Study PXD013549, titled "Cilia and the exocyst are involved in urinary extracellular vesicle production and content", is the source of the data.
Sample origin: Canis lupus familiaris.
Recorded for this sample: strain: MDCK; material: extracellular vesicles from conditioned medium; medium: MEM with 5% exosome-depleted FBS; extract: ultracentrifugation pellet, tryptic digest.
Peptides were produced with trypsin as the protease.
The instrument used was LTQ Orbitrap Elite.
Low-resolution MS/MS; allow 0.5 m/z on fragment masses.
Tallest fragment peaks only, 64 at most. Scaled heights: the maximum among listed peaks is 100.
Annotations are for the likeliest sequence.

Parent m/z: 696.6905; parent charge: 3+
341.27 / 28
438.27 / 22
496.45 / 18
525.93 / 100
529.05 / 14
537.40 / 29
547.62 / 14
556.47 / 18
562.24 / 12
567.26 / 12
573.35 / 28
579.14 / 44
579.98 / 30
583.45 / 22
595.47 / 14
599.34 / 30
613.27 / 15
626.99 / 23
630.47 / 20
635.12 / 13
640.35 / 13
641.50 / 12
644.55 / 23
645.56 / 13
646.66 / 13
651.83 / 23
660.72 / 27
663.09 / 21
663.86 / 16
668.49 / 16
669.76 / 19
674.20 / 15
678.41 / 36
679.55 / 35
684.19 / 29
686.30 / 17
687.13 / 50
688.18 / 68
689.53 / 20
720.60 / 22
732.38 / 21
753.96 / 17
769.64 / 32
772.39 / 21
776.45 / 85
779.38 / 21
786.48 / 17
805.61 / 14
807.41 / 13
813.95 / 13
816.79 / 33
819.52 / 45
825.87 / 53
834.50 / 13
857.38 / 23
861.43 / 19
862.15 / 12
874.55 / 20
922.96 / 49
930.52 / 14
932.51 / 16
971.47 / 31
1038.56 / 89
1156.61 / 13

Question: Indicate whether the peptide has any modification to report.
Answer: No, nothing to report.

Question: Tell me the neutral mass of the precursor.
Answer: Neutral mass: 2087.050 Da; formula: (m/z − 1.00728) × 3.

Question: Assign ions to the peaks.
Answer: 341.27 is y3 | 438.27 is y4 | 537.40 is y5 | 525.93 is y9(2+) | 651.83 is y11(2+) | 720.60 is y12(2+) | 834.50 is y14(2+) | 599.34 is y15(3+) | 786.48 is b6 | 1038.56 is b8 | 776.45 is b12(2+) | 825.87 is b13(2+) | 874.55 is b14(2+) | 922.96 is b15(2+) | 971.47 is b16(2+) | 583.45 is y10(2+) or b14(3+)

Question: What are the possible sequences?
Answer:
  YEKEVHHDIREDVPPPK, 99%

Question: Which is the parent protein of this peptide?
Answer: CXADR Ig-like cell adhesion molecule (CXADR, A0A8C0MME1), residues 285 to 301.